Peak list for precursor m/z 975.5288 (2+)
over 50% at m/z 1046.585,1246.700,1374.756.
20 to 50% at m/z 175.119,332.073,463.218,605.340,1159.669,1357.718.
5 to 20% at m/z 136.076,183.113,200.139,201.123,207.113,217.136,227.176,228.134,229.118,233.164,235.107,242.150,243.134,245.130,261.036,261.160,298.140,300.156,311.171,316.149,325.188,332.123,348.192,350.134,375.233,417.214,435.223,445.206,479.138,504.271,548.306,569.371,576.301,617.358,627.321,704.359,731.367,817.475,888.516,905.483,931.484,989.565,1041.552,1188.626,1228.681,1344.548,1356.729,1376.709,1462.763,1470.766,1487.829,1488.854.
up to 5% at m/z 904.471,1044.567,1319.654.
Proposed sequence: LDSFIQSIGTASILETVR (almost certain)
Modifications: none
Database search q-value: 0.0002
Neutral mass: 1949.043 Da
Peak annotations:
175.119  y1
375.233  y3
504.271  y4
617.358  y5
817.475  y7
888.516  y8
989.565  y9
1046.585  y10
1159.669  y11
1246.700  y12
1374.756  y13
1487.829  y14
229.118  b2
316.149  b3
463.218  b4
576.301  b5
704.359  b6
904.471  b8
1228.681  y12-H2O
1356.729  y13-H2O
1357.718  y13-NH3
298.140  b3-H2O
445.206  b4-H2O
201.123  a2
435.223  a4
548.306  a5
207.113  internal SF-CO
227.176  internal IL
233.164  internal FI-CO
235.107  internal SF
242.150  internal IQ
243.134  internal LE
261.160  internal FI
332.123  internal DSF-H2O
348.192  internal SFI
350.134  internal DSF

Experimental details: Proteins were subjected to digestion with trypsin. The experiment used Q Exactive as its mass spectrometer.